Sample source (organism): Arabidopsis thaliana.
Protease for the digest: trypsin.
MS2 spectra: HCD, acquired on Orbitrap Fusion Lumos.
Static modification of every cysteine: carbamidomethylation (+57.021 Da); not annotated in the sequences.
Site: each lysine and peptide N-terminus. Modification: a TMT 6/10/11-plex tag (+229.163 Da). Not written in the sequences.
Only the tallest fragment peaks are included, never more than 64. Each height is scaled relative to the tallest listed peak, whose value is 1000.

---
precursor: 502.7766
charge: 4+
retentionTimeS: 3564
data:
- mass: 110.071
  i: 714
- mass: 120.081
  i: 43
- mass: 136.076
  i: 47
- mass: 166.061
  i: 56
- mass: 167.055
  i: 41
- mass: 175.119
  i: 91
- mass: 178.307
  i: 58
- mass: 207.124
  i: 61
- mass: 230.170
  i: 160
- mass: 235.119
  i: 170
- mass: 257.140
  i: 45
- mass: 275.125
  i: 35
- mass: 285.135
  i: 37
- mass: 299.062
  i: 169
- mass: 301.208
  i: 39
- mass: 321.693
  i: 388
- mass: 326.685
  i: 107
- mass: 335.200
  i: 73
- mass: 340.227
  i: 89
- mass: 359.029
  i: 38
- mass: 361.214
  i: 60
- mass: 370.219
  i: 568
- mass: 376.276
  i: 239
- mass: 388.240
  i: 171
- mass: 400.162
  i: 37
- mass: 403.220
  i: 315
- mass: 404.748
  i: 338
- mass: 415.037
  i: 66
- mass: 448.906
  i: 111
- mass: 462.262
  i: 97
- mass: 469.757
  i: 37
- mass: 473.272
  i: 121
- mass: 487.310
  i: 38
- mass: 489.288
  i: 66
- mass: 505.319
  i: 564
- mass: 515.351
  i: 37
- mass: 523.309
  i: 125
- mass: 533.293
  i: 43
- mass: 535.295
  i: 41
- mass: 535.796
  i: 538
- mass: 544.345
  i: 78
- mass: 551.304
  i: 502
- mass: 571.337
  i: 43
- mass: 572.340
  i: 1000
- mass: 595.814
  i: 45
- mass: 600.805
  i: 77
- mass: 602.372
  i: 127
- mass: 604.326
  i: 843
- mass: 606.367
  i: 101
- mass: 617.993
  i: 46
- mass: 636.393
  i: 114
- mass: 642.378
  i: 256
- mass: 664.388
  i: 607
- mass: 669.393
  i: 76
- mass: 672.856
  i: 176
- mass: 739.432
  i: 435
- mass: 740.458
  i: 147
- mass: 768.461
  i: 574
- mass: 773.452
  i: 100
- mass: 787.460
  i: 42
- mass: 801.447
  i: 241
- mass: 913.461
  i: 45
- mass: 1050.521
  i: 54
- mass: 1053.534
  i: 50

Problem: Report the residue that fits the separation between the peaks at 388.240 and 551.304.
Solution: The match is tyrosine (Y): gap 163.064, residue mass 163.063.

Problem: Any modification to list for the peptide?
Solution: No, there is none to report.

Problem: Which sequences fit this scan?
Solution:
- ASYLHHFDEFKR, probability 99%

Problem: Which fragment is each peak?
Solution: 110.07 (Imm-H) | 120.08 (Imm-F) | 136.08 (Imm-Y) | 175.12 (y1) | 230.17 (intact tag) | 257.14 (internal-HF-CO) | 275.13 (internal-HH) | 285.14 (internal-HF) | 301.21 (b1) | 340.23 (y3 2+) | 388.24 (b2) | 400.16 (internal-HFD) | 403.22 (y7 3+) | 404.75 (y4 2+) | 448.91 (y8 3+) | 462.26 (y5 2+) | 469.76 (b6 2+) | 515.35 (y2-NH3) | 523.31 (a3) | 533.29 (b3-H2O) | 535.80 (y6 2+) | 551.30 (b3) | 595.81 (y7-NH3 2+) | 600.81 (b8 2+) | 604.33 (y7 2+) | 636.39 (a4) | 664.39 (b4) | 672.86 (y8 2+) | 773.45 (a5) | 801.45 (b5)
Likely also present: WGVPVPHEK (3+), giving 376.28 (y1) | 473.27 (b2) | 505.32 (y2) | 572.34 (b3) | 642.38 (y3) | 669.39 (b4) | 739.43 (y4) | 768.46 (b5)